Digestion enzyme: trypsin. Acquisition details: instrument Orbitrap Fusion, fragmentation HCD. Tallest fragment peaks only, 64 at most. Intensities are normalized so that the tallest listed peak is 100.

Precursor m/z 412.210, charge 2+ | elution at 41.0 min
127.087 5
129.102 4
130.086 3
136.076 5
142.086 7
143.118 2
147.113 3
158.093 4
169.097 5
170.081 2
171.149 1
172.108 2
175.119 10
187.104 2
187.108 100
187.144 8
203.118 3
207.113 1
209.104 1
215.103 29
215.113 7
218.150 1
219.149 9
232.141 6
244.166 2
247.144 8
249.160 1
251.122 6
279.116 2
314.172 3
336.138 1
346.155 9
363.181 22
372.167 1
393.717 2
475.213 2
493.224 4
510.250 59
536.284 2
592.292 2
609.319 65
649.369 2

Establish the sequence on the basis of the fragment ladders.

At charge 2+, a precursor m/z of 412.210 gives a neutral mass of 822.405 Da.

y series | from C-terminus | start H2O + H+ (19.018):
y1 175.119: +156.101 = R
y2 232.141: +57.022 = G
y3 363.181: +131.040 = M
y4 510.250: +147.069 = F
y5 609.319: +99.069 = V
Going from the last y ion to the whole peptide (MH+): 214.09 = perhaps D + V (order unknown)

Reading from the N-terminal end, the b series starts at a proton (1.007):
b2 215.103: +214.096 = perhaps D + V (order unknown)
b3 314.172: +99.069 = V

So far the sequence reads <214.096>VFMGR, with masses in place of the unread parts.

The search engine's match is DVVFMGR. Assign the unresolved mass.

The gap of 214.096 is DV, calculated 214.095.
Whole peptide: calculated 822.406 Da, measured 822.405.

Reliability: 99%
Peak assignments:
175.119	y_1+ +R
232.141	y_2+ +G
363.181	y_3+ +M
510.250	y_4+ +F
609.319	y_5+ +V
215.103	b_2+ +DV
314.172	b_3+ +V
158.093	y_1-NH3+
215.113	y_2-NH3+
346.155	y_3-NH3+
493.224	y_4-NH3+
592.292	y_5-NH3+
187.108	a_2+
219.149	int. VF-CO
247.144	int. VF
251.122	int. FM-CO
279.116	int. FM
336.138	int. FMG